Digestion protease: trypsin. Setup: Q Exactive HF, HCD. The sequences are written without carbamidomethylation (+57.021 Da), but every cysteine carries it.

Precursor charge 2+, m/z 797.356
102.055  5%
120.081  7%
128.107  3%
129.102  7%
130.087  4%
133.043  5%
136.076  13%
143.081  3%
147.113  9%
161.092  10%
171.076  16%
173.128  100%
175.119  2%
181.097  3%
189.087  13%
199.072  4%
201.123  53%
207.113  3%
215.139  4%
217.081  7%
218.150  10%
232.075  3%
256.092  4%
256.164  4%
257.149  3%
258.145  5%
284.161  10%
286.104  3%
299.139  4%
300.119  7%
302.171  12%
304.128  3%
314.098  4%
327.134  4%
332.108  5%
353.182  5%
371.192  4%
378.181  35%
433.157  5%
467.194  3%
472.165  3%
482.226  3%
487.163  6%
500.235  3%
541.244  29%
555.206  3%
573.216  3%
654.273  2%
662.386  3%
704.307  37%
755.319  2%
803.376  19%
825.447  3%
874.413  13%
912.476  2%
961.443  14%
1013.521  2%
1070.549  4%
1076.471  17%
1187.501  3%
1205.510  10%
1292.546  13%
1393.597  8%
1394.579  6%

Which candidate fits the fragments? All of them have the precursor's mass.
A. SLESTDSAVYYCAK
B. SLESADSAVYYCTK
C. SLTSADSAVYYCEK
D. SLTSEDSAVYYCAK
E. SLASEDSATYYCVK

It's D: SLTSEDSAVYYCAK.

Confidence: 99%
Ions assigned: 102.055 -> E immonium | 129.102 -> y(1)-18 | 130.087 -> y(1)-17 | 133.043 -> C(cam) immonium | 136.076 -> Y immonium | 147.113 -> y(1) | 161.092 -> int. TS-28 | 171.076 -> int. TS-18 | 173.128 -> a(2) | 189.087 -> int. TS | 199.072 -> int. SE-18 | 201.123 -> b(2) | 215.139 -> int. LT | 217.081 -> int. SE | 218.150 -> y(2) | 232.075 -> int. CA | 258.145 -> int. SAV | 284.161 -> b(3)-18 | 299.139 -> int. YY-28 | 302.171 -> b(3) | 314.098 -> int. SED-18 | 327.134 -> int. YY | 332.108 -> int. SED | 371.192 -> b(4)-18 | 378.181 -> y(3) | 433.157 -> int. TSED | 487.163 -> int. YYC | 500.235 -> b(5)-18 | 541.244 -> y(4) | 704.307 -> y(5) | 803.376 -> y(6) | 874.413 -> y(7) | 961.443 -> y(8) | 1076.471 -> y(9) | 1187.501 -> y(10)-18 | 1205.510 -> y(10) | 1292.546 -> y(11) | 1393.597 -> y(12)